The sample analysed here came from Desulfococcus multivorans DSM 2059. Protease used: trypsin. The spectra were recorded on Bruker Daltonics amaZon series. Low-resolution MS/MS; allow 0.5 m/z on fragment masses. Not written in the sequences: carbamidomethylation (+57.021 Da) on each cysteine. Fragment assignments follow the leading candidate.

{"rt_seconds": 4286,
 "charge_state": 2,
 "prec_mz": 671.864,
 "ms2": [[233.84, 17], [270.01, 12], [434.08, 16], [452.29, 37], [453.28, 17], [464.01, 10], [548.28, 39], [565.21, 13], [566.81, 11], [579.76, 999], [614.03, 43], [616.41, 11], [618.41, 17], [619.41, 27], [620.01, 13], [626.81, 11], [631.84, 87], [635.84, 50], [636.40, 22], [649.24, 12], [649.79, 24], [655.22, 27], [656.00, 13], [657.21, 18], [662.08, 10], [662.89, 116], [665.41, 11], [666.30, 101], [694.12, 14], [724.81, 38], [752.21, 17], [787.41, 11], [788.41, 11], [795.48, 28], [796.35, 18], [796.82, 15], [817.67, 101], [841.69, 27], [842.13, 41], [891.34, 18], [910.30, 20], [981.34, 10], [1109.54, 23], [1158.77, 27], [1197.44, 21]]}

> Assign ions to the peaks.
ion	m/z
y5	548.28
y11	1158.77
y11 2+	579.76
b5	452.29
b8 +EIT	795.48
b11 +DAQ	1109.54
a7	666.30
precursor-H2O 2+	662.89
b8 M+1	796.35

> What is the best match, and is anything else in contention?
- IAPGIEITDAQSK [firm]

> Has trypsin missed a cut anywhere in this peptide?
It has none.

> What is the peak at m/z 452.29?
m/z 452.29: b5, the first 5 residues (IAPGI), charge 1+.